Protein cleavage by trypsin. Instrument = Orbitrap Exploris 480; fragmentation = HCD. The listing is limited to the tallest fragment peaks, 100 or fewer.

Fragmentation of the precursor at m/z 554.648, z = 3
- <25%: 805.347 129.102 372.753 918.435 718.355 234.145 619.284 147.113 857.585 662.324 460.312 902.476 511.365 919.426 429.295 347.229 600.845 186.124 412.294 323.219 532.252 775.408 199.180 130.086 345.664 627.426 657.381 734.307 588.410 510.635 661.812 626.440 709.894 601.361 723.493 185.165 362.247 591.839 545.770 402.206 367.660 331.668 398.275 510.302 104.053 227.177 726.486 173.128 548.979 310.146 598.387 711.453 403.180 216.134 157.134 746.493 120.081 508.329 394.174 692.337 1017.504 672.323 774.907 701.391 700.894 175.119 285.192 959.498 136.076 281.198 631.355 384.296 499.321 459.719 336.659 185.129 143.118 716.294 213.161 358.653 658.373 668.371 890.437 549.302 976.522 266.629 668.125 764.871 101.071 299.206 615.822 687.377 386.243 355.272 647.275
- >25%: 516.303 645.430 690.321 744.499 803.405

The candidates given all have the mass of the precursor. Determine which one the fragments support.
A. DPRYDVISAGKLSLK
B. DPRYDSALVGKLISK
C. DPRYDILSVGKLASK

B: DPRYDSALVGKLISK. Tally of matched b and y ions: 11 for A, 22 for B and 6 for C.

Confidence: very strong
Annotated peaks: y1 at 147.113, y2 at 234.145, y3 at 347.229, y4 at 460.312, y5 at 588.410, y6 at 645.430, y6(2+) at 323.219, y7 at 744.499, y7(2+) at 372.753, y8 at 857.585, y8(2+) at 429.295, y10(2+) at 508.329, y14(3+) at 516.303, b4 at 532.252, b4(2+) at 266.629, b5 at 647.275, b6 at 734.307, b6(2+) at 367.660, b7 at 805.347, b7(2+) at 403.180, b8 at 918.435, b8(2+) at 459.719, b9 at 1017.504, y1-H2O at 129.102, y1-NH3 at 130.086, y2-H2O at 216.134, y6-H2O at 627.426, y7-H2O at 726.486, y10-H2O(2+) at 499.321, b6-H2O at 716.294, b6-H2O(2+) at 358.653, b7-H2O(2+) at 394.174, a5 at 619.284, a8 at 890.437, internal VGK at 285.192, internal GKL at 299.206, internal KLI at 355.272, internal LVGK at 398.275, internal GKLI at 412.294, internal PRYDSA at 690.321, imm Y at 136.076